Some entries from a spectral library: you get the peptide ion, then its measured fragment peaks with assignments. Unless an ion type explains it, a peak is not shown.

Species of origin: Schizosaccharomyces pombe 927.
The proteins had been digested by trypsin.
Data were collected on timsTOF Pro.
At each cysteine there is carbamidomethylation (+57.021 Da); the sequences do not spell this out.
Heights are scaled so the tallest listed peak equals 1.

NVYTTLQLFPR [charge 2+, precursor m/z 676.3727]
242.148 [0.19] = internal LQ | 272.170 [0.23] = y2 | 377.183 [0.19] = b3
402.215 [0.09] = y3-NH3 | 419.239 [0.34] = y3 | 561.268 [0.17] = b5-H2O
660.384 [0.95] = y5 | 773.471 [0.71] = y6 | 874.515 [0.68] = y7
975.564 [1.00] = y8 | 1138.629 [0.34] = y9
Reliability: almost certain, 99%